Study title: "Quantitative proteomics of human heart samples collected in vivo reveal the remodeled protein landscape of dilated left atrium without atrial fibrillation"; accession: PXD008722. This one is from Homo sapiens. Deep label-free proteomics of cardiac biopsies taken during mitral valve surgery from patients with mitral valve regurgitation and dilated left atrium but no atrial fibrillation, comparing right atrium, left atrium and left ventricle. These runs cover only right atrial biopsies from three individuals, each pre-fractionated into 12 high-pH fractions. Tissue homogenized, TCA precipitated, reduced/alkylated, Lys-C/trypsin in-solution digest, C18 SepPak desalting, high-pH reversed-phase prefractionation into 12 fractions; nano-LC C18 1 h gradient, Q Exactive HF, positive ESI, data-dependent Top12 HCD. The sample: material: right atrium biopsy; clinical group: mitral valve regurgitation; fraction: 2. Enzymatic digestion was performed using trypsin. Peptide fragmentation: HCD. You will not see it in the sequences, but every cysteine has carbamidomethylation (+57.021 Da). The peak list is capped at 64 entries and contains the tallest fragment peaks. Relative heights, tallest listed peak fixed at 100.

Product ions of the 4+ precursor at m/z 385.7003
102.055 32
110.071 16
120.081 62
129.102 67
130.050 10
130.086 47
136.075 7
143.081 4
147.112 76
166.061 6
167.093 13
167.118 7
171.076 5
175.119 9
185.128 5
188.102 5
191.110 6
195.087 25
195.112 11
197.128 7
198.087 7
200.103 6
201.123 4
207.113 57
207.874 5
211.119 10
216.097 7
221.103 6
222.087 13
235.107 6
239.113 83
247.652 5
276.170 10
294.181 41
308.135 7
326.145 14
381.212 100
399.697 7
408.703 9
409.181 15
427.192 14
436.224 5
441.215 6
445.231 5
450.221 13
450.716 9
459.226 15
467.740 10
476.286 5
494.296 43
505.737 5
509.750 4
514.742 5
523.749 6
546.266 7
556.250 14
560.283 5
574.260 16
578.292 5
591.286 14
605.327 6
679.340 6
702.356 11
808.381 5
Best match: THSTFKNTEISFK
Confidence: firm
Molecular formula: C69H106N18O22
Calculated mass: 1538.7729 Da
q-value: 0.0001
Protein match: Fatty acid-binding protein, heart (FABP3, P05413)
Observed mass: 1538.772 Da
Explained peaks:
102.055 32 imm(E)
110.071 16 imm(H)
120.081 62 imm(F)
129.102 67 y1-H2O
130.050 10 ?
130.086 47 y1-NH3
136.075 7 ?
143.081 4 ?
147.112 76 y1
166.061 6 ?
167.093 13 ?
167.118 7 ?
171.076 5 ?
175.119 9 ?
185.128 5 ?
188.102 5 int NT-CO
191.110 6 y3++
195.087 25 ?
195.112 11 ?
197.128 7 ?
198.087 7 int NT-H2O
200.103 6 ?
201.123 4 int IS
207.113 57 int SF-CO
207.874 5 ?
211.119 10 a2
216.097 7 int NT
221.103 6 b2-H2O
222.087 13 ?
235.107 6 int SF
239.113 83 b2
247.652 5 y4++
276.170 10 y2-H2O
294.181 41 y2
308.135 7 b3-H2O
326.145 14 b3
381.212 100 y3
399.697 7 b7-H2O++
408.703 9 b7++
409.181 15 b4-H2O
427.192 14 b4
436.224 5 ?
441.215 6 ?
445.231 5 ?
450.221 13 b8-H2O++
450.716 9 b8-NH3++
459.226 15 b8++
467.740 10 ?
476.286 5 y4-H2O
494.296 43 y4
505.737 5 ?
509.750 4 ?
514.742 5 b9-H2O++
523.749 6 b9++
546.266 7 a5
556.250 14 b5-H2O
560.283 5 ?
574.260 16 b5
578.292 5 ?
591.286 14 ?
605.327 6 y5-H2O
679.340 6 ?
702.356 11 b6
808.381 5 ?